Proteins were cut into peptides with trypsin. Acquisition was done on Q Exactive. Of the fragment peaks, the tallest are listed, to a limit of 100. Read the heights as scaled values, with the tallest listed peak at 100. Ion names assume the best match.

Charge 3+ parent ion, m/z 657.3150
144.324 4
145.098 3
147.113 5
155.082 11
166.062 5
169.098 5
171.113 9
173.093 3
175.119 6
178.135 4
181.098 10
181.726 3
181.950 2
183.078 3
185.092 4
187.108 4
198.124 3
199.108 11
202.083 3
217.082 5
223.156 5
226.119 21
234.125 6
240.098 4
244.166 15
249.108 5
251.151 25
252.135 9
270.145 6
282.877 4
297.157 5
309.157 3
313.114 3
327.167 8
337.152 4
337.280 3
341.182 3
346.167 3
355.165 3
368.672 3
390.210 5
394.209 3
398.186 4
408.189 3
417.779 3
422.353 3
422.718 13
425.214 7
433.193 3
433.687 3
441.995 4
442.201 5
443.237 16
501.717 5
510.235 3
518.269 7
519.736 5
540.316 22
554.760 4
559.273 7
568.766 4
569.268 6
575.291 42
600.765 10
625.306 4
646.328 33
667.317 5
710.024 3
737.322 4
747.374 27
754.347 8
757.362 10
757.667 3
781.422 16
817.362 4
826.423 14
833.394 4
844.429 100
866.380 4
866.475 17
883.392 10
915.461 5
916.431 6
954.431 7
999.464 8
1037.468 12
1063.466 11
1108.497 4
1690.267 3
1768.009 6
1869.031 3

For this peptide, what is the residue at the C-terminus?
R, arginine.

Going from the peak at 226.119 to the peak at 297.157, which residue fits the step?
The match is alanine (A): gap 71.038, residue mass 71.037.

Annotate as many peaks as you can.
mz,ion
175.12,y1 +R
390.21,y3 +SQ
518.27,y5 +GA
575.29,y6 +G
646.33,y7 +A
747.37,y8 +T
844.43,y9 +P
422.72,y9++
915.46,y10 +A
155.08,b2 +GP
226.12,b3 +A
297.16,b4 +A
425.21,b5 +Q
667.32,b7 +QN
754.35,b8 +S
883.39,b9 +E
954.43,b10 +A
443.24,y4-H2O
826.42,y9-H2O
408.19,b5-NH3
737.32,b8-NH3
1037.47,b11-H2O
1108.50,b12-H2O
198.12,a3
145.10,int. AT-CO
169.10,int. PA
171.11,int. PT-CO
173.09,int. AT
181.10,int. PT-H2O
199.11,int. PT
202.08,int. NS
217.08,int. SE
252.14,int. TAP-H2O
270.15,int. TAP
327.17,int. PTAG
341.18,int. ATAP

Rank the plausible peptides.
GPAAQQNSEATAPTAGGASQR
Est. probability: 99%
Likely interfering peptide: LHM(ox)VEEGEEPK, 2+, precursor 657.31. Ions: y1 147.11, y2 244.17, b2 251.15, b3 398.19, y5 559.27, y7 817.36, y8 916.43, y9 1063.47